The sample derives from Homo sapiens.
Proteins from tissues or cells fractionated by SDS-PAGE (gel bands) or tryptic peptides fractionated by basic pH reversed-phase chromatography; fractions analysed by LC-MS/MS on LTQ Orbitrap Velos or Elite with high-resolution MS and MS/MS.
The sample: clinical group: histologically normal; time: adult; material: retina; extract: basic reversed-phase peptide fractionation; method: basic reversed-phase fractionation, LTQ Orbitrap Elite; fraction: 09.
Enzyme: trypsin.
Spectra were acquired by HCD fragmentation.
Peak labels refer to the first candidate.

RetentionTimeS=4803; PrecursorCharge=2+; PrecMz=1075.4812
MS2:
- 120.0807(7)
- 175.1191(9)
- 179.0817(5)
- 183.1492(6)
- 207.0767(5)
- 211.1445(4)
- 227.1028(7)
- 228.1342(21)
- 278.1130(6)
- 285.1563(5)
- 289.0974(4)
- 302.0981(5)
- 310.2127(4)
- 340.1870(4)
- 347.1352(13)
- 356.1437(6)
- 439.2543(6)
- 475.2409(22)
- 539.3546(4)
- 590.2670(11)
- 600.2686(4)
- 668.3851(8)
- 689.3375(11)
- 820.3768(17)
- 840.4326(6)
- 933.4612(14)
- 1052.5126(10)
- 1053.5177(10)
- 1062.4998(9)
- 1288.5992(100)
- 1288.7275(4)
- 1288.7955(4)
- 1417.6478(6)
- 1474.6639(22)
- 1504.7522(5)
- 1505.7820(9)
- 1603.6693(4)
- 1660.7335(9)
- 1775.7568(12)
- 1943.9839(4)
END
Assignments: 175.1191 (y1+), 475.2409 (y3+), 590.2670 (y4+), 689.3375 (y5+), 820.3768 (y6+), 933.4612 (y7+), 1062.4998 (y8+), 1288.5992 (y10+), 1417.6478 (y11+), 1474.6639 (y12+), 1660.7335 (y14+), 1775.7568 (y15+), 228.1342 (b2+), 227.1028 (internal EP), 302.0981 (internal N(deam)GE), 356.1437 (internal EPE), 600.2686 (internal PEELM), 120.0807 (imm F)
Best candidate: LNFN(deam)GEGEPEELMVDNWR (confidence 99%)
Modifications: deamidation on N4
Precursor error: +2.6 ppm
Matched intensity: 69%
Bond coverage: 13 of 17
From protein: Carbonic anhydrase 2 (CA2, P00918)
Protein positions: 228-245
Measured neutral mass: 2148.948 Da